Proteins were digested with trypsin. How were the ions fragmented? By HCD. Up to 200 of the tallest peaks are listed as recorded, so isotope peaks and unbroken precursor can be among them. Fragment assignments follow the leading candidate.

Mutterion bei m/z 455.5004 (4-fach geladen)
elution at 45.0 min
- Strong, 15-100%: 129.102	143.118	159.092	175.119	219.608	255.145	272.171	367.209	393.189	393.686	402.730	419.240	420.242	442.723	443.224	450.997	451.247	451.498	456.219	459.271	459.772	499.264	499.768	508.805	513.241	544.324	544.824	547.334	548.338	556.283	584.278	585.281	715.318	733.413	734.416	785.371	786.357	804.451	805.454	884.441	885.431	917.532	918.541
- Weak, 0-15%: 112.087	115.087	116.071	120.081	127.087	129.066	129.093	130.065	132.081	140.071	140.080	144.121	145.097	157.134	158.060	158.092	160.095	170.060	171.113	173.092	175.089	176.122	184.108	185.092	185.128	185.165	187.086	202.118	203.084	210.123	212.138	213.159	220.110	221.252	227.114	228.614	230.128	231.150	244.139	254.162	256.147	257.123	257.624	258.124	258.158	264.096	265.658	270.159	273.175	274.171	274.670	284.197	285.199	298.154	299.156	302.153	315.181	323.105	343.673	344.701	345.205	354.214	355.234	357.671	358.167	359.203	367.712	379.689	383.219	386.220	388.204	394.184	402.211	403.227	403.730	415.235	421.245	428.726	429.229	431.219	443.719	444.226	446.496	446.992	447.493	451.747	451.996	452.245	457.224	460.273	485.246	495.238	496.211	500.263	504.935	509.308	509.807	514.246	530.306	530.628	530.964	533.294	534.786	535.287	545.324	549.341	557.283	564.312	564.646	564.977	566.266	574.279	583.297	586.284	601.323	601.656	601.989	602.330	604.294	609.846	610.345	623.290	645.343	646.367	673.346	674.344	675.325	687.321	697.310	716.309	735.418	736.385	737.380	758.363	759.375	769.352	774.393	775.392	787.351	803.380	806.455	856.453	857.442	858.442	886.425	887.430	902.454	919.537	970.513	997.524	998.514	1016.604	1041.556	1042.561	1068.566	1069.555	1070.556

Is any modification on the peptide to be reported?
None to report.

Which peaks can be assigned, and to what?
175.119 (y_1), 272.171 (y_2), 419.240 (y_3), 210.123 (y_3^2+), 547.334 (y_4), 274.171 (y_4^2+), 733.413 (y_5), 367.209 (y_5^2+), 804.451 (y_6), 402.730 (y_6^2+), 917.532 (y_7), 459.271 (y_7^2+), 1016.604 (y_8), 508.805 (y_8^2+), 544.324 (y_9^2+), 609.846 (y_10^2+), 530.628 (y_14^3+), 564.312 (y_15^3+), 803.380 (b_8), 902.454 (b_9), 158.092 (y_1-17), 254.162 (y_2-18), 255.145 (y_2-17), 402.211 (y_3-17), 530.306 (y_4-17), 265.658 (y_4-17^2+), 228.614 (b_4-17^2+), 513.241 (b_5-17), 257.123 (b_5-17^2+), 583.297 (b_6-18), 584.278 (b_6-17), 715.318 (b_7-17), 357.671 (b_7-18^2+), 785.371 (b_8-18), 786.357 (b_8-17), 393.189 (b_8-18^2+), 884.441 (b_9-18), 885.431 (b_9-17), 442.723 (b_9-18^2+), 997.524 (b_10-18), 998.514 (b_10-17), 499.264 (b_10-18^2+), 1068.566 (b_11-18), 1069.555 (b_11-17), 534.786 (b_11-18^2+), 202.118 (a_2), 775.392 (a_8), 450.997 (parent-18^4+), 451.247 (parent-17^4+), 129.066 (int. GA), 143.118 (int. AV-28), 157.134 (int. LA-28), 171.113 (int. AV), 175.089 (int. AM-28), 185.128 (int. LA), 185.165 (int. VL-28), 203.084 (int. AM), 213.159 (int. VL), 230.128 (int. AW-28), 244.139 (int. SR), 258.124 (int. AW), 284.197 (int. AVL), 302.153 (int. MAV), 315.181 (int. WK), 355.234 (int. AVLA), 386.220 (int. AWK), 415.235 (int. MAVL), 112.087 (immonium R-17), 120.081 (immonium F), 159.092 (immonium W), 144.121 (int. AV-28 iso1), 160.095 (immonium W iso1), 176.122 (y_1 iso1), 256.147 (y_2-17 iso1), 257.624 (b_5-17^2+ iso1), 273.175 (y_2 iso1), 274.670 (y_4^2+ iso1), 285.199 (int. AVL iso1), 367.712 (y_5^2+ iso1), 393.686 (b_8-18^2+ iso1), 420.242 (y_3 iso1), 421.245 (y_3 iso2), 443.224 (b_9-18^2+ iso1), 451.498 (parent-17^4+ iso1), 451.747 (parent-17^4+ iso2), 451.996 (parent-17^4+ iso3), 459.772 (y_7^2+ iso1), 460.273 (y_7^2+ iso2), 499.768 (b_10-18^2+ iso1), 509.308 (y_8^2+ iso1), 509.807 (y_8^2+ iso2), 514.246 (b_5-17 iso1), 530.964 (y_14^3+ iso1), 535.287 (b_11-18^2+ iso1), 544.824 (y_9^2+ iso1), 545.324 (y_9^2+ iso2), 548.338 (y_4 iso1), 549.341 (y_4 iso2), 585.281 (b_6-17 iso1), 586.284 (b_6-17 iso2), 610.345 (y_10^2+ iso1), 734.416 (y_5 iso1), 735.418 (y_5 iso2), 805.454 (y_6 iso1), 806.455 (y_6 iso2), 918.541 (y_7 iso1), 919.537 (y_7 iso2), 1070.556 (b_11-17 iso1)

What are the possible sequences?
#1 QTSRGAMAVLAWKFPR [confident]

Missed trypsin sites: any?
2, on the C-terminal side of R4 and K13.

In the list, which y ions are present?
y1, y2, y3, y4, y5, y6, y7, y8, y9, y10, y14 and y15.

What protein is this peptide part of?
Alpha-N-acetylneuraminide alpha-2,8-sialyltransferase (ST8SIA1, Q92185), residues 10 to 25.

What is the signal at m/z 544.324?
m/z 544.324 is labelled y_9^2+, which refers to the last 9 residues (AVLAWKFPR), charge 2+.